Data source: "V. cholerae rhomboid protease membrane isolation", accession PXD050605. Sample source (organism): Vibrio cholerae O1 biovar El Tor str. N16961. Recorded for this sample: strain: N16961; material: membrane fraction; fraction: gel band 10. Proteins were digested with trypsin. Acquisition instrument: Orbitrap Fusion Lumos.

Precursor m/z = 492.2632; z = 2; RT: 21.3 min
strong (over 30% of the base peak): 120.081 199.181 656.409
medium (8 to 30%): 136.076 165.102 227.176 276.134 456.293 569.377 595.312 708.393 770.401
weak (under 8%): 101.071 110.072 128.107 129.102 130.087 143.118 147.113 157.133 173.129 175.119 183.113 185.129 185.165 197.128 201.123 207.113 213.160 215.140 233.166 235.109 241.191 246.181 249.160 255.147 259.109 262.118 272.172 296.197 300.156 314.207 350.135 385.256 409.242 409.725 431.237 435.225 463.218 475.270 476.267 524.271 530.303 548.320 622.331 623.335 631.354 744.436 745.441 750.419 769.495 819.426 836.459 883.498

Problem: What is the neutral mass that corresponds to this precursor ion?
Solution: The value is 982.512 Da, the product of (m/z − 1.00728) and 2.

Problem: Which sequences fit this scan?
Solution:
1) FQLADYVK (99%)

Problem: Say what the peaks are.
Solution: 101.071 (Imm-Q) | 120.081 (Imm-F) | 129.102 (y1-H2O) | 130.087 (y1-NH3) | 136.076 (Imm-Y) | 147.113 (y1) | 246.181 (y2) | 259.109 (b2-NH3) | 276.134 (b2) | 300.156 (internal LAD) | 350.135 (internal ADY) | 409.242 (y3) | 409.725 (y7-H2O++) | 463.218 (internal LADY) | 524.271 (y4) | 595.312 (y5) | 708.393 (y6) | 819.426 (y7-NH3) | 836.459 (y7)

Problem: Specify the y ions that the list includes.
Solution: y1, y2, y3, y4, y5, y6 and y7.